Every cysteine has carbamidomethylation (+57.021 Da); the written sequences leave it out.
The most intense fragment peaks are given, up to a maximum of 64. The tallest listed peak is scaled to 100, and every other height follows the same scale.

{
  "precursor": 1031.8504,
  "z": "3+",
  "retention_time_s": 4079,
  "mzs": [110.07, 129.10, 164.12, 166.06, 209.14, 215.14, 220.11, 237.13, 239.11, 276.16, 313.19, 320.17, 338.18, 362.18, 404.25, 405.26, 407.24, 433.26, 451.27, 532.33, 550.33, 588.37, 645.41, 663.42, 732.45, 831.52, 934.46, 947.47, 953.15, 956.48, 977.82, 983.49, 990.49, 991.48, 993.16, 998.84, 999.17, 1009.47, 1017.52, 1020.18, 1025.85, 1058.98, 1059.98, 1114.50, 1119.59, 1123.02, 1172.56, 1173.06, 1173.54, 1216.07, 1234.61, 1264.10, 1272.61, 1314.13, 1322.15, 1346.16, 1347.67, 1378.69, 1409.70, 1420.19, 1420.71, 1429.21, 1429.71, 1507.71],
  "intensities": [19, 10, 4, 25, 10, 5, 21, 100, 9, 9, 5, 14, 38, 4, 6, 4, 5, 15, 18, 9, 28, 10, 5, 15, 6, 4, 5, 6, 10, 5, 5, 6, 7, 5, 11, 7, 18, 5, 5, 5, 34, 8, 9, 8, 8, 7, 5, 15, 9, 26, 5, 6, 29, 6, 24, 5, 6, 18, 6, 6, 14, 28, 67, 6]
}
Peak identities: 276.16: y2 +EK | 404.25: y3 +K | 588.37: y5 +AL | 1119.59: y9 | 1234.61: y10 +D | 1507.71: y12 +CL | 1058.98: y17^2+ | 1123.02: y18^2+ +Q | 1172.56: y19^2+ +V | 1216.07: y20^2+ +S | 1272.61: y21^2+ +I | 1322.15: y22^2+ +V | 1378.69: y23^2+ +I | 1429.21: y24^2+ +T | 953.15: y24^3+ | 237.13: b2 +VH | 338.18: b3 +T | 451.27: b4 +I | 550.33: b5 +V | 663.42: b6 +I | 1409.70: b24^2+ | 129.10: y1-18 | 1114.50: y18-17^2+ | 1264.10: y21-17^2+ | 1420.19: y24-18^2+ | 1420.71: y24-17^2+ | 320.17: b3-18 | 433.26: b4-18 | 532.33: b5-18 | 645.41: b6-18 | 732.45: b7-18 | 831.52: b8-18 | 209.14: a2 | 1025.85: p-18^3+ | 215.14: TI internal | 239.11: HT internal | 110.07: H immonium | 1429.71: y24^2+ isotope
Peptide candidates:
- VHTIVISVQHDEEVCLDEMRDALKEK	very strong
Modifications: only the fixed ones
Monoisotopic mass: 3092.5271 Da
Precursor mass error: +0.7 ppm
Explained intensity: 76%
Cleavages seen: 14 of 25
Species: Homo sapiens
Observed mass: 3092.529 Da
Residues the ladder does not order: V1-H2, H10-V14, C15-L16, E18-D21, A22-L23, E25-K26

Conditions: Biological source: Homo sapiens. Digest: trypsin. Which fragmentation method? HCD.